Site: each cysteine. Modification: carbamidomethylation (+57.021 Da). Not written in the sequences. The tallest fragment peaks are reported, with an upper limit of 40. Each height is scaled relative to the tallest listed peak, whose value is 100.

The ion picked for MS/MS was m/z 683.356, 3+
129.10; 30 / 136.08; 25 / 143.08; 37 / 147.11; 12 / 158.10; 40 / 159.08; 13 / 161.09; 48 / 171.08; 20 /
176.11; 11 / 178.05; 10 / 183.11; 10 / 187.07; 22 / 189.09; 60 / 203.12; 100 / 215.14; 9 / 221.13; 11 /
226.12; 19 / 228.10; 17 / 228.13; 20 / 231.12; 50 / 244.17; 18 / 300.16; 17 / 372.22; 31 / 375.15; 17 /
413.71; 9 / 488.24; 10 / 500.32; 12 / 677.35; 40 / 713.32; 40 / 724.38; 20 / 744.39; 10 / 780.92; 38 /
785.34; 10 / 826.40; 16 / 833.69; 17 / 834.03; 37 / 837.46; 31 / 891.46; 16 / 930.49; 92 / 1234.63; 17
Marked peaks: 147.11 = y1; 372.22 = y3; 500.32 = y4; 744.39 = y6; 891.46 = y7; 1234.63 = y10; 724.38 = y12^2; 780.92 = y13^2; 837.46 = y14^2; 930.49 = y16^2; 189.09 = b2; 375.15 = b4; 488.24 = b5; 129.10 = y1-18; 171.08 = b2-18; 228.10 = b3-18; 161.09 = a2; 677.35 = precursor-18^3; 159.08 = int TG; 187.07 = int GE; 226.12 = int PQ; 228.13 = int LN; 300.16 = int GEI
Proposed peptide: STGEILNVTEIFEDKPQK
Conf.: 99%
Molecular formula: C90H146N22O32
Calculated monoisotopic mass: 2047.0474 Da
Cleavages seen: 10 of 17
Protein's organism: Dictyostelium discoideum

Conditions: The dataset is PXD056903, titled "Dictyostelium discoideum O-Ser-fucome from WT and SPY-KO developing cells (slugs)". Species sampled: Dictyostelium discoideum. Conditions of this sample: strain: AX3; genotype: wild type; treatment: immunoprecipitation with anti-O-Ser-fucose antibody; extract: anti-FOS immunoprecipitate. Enzymatic digestion was performed using trypsin. Run on Q Exactive Plus, fragmented with HCD.